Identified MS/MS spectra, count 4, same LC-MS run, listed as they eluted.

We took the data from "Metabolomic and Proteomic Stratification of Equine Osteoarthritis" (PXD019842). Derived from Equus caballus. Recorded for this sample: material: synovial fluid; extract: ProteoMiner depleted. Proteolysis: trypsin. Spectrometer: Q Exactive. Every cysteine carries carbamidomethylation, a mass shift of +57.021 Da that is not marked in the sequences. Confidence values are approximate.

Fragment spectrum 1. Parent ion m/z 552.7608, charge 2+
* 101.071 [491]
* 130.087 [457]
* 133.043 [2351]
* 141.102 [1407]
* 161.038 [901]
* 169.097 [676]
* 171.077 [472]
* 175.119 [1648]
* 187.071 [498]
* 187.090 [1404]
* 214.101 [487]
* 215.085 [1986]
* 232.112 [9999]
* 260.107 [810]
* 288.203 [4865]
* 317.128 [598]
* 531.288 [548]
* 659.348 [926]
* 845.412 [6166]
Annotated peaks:
175.119,y1 +R
288.203,y2 +I
531.288,y4 +QD
659.348,y5 +Q
845.412,y7 +GE
260.107,b2 +CV
317.128,b3 +G
133.043,a1
232.112,a2
187.071,internal GE
101.071,imm(Q)
Top candidate: CVGEQQDIR (99%)
Precursor mass error: +3.7 ppm
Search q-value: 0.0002
Protein's organism: Equus caballus

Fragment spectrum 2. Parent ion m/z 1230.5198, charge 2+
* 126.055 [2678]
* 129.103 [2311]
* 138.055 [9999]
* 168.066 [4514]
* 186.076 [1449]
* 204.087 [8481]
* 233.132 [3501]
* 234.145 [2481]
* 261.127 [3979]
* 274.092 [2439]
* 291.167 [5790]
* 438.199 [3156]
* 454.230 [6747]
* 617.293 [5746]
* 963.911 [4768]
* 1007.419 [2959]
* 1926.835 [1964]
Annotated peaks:
234.145,y2 +SK
291.167,y3 +G
454.230,y4 +Y
617.293,y5 +Y
963.911,y17^2
1007.419,y18^2 +S
261.127,b2 +M(ox)L
129.103,y1-18
233.132,a2
438.199,internal PPQD
Top candidate: M(ox)LADSPPQDHSCCSGALYYGSK (90%)
Precursor mass error: +2.4 ppm
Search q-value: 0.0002
Protein's organism: Equus caballus

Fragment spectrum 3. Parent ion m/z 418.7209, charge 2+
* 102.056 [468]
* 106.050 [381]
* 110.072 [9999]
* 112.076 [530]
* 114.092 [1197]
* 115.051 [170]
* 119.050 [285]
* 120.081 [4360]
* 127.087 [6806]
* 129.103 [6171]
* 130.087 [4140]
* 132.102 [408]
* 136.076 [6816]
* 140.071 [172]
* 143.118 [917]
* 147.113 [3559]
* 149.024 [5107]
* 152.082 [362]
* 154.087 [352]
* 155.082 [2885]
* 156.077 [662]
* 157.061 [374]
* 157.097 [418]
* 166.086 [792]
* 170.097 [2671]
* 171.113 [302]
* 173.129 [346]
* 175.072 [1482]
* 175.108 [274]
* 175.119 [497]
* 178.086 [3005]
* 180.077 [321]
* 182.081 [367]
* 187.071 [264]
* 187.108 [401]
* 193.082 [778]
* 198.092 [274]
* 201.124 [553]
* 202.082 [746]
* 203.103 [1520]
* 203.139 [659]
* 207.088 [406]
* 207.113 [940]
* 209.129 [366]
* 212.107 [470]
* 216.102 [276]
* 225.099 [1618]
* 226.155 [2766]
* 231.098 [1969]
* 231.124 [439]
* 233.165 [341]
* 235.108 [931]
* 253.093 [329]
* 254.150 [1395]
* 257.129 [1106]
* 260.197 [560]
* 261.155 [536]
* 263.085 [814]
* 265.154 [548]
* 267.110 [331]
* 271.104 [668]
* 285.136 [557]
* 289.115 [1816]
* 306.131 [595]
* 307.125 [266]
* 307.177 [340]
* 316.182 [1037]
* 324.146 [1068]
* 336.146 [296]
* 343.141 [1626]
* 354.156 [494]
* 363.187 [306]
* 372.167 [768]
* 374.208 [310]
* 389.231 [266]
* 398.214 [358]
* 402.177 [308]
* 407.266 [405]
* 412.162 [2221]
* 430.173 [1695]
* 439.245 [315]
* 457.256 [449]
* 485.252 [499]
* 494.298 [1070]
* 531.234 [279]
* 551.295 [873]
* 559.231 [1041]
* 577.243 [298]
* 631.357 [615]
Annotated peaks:
147.113,y1 +K
260.197,y2 +L
407.266,y3 +F
494.298,y4 +S
343.141,b3 +MPN
430.173,b4 +S
577.243,b5 +F
129.103,y1-18
130.087,y1-17
412.162,b4-18
559.231,b5-18
402.177,a4
120.081,imm(F)
Top candidate: MPNSFLK (85%)
Precursor mass error: +1.2 ppm
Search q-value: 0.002
Protein's organism: Equus caballus

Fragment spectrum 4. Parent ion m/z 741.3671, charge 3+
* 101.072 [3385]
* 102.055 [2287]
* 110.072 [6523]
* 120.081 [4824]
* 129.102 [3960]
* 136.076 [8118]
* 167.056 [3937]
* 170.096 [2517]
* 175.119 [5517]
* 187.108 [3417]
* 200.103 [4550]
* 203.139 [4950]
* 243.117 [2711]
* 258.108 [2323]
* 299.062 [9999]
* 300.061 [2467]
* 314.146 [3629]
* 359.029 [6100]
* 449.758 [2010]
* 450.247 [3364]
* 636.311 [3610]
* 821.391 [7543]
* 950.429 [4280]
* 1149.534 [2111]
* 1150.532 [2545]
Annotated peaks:
175.119,y1 +R
450.247,y3 +FQ
636.311,y5 +AD
821.391,y7 +GQ
950.429,y8 +E
1149.534,y10 +AQ
200.103,b2 +AQ
314.146,b3 +N
258.108,internal QE
101.072,imm(Q)
102.055,imm(E)
120.081,imm(F)
136.076,imm(Y)
1150.532,y10 13C
Top candidate: AQNLYQELLAQEGQADFQR (90%)
Precursor mass error: +1.4 ppm
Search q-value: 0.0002
Protein's organism: Equus caballus